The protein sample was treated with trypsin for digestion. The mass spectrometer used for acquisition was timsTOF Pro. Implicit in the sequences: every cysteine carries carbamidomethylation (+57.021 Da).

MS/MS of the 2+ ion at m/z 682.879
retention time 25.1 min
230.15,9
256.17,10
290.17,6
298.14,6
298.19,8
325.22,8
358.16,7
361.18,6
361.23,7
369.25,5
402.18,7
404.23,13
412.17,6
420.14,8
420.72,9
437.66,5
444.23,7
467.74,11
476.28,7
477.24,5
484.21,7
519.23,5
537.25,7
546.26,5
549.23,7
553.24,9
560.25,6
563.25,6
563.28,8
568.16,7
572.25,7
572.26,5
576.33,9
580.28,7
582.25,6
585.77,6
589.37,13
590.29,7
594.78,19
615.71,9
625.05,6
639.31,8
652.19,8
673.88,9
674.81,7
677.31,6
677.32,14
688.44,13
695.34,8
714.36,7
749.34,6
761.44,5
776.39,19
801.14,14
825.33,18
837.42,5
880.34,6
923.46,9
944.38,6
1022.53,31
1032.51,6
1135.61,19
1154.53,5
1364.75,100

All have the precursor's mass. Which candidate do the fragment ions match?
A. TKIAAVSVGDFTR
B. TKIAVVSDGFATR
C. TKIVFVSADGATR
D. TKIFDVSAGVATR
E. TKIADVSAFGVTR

C = TKIVFVSADGATR. The b and y ion matches total 3 for A, 3 for B, 10 for C, 3 for D and 3 for E.

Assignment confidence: very strong, 99%
Identified fragments:
ion	m/z
y4	404.23
y6	590.29
y7	677.32
y8	776.39
y9	923.46
y10	1022.53
y11	1135.61
b2	230.15
b5	589.37
b6	688.44
b3-H2O	325.22
parent-H2O(2+)	673.88
parent	1364.75